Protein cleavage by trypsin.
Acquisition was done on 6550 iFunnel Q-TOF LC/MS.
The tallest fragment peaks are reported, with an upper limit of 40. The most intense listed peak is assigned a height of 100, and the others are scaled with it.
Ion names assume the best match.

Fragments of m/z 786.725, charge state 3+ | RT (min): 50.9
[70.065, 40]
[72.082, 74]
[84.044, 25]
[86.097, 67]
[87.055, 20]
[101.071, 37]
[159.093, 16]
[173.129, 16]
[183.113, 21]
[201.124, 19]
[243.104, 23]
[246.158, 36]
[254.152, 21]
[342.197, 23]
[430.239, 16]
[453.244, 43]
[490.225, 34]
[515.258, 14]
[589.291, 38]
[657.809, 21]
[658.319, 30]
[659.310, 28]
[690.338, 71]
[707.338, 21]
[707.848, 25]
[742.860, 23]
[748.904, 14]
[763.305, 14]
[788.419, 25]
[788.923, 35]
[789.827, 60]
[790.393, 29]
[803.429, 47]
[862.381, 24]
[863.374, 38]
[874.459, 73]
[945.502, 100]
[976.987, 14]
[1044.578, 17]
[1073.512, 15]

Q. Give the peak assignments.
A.
y2	246.158
y4	490.225
y5	589.291
y6	690.338
y7	803.429
y8	874.459
y9	945.502
y10	1044.578
y14++	748.904
b2	201.124
b5	515.258
b8	862.381
b2-H2O	183.113
b3-H2O	254.152
a2	173.129
internal PLNQ	453.244
imm P	70.065
imm V	72.082
imm E-H2O	84.044
imm L/I	86.097
imm N	87.055
imm Q	101.071
imm W	159.093

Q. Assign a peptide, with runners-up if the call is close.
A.
1. VTAWGSEMPLNQVAAITVEDAR (confident)

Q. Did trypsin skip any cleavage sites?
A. No missed cleavages.

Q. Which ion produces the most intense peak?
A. The ion observed at m/z 945.502 is y9. It represents the last 9 residues (AAITVEDAR), charge 1+.